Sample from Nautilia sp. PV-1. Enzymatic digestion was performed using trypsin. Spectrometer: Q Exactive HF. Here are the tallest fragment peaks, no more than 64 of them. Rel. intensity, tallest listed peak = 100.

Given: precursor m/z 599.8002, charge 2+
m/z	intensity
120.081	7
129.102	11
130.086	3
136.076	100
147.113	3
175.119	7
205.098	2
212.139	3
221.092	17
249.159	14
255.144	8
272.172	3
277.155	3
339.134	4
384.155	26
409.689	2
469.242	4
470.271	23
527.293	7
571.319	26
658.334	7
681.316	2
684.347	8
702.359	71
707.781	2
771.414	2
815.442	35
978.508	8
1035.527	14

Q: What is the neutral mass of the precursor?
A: 1197.586 Da, where the mass equals 2 times (m/z − 1.00728).

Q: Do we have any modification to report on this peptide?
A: No, there is none to report.

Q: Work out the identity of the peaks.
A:
- 136.076: immonium Y
- 702.359: y6
- 815.442: y7
- 384.155: b3
- 571.319: y5
- 470.271: y4
- 221.092: b2
- 1035.527: y9
- 255.144: y2-NH3
- 978.508: y8
- 684.347: y6-H2O
- 175.119: y1
- 277.155: y5-H2O^2
- 272.172: y2

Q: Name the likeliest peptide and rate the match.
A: YGYIMTPTPR
Probability: 0.99
Alternative assignments: none

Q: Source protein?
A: NADH-ubiquinone oxidoreductase 20 kDa subunit (NAMH_1422, B9L626, Nautilia profundicola), residues 43 to 52.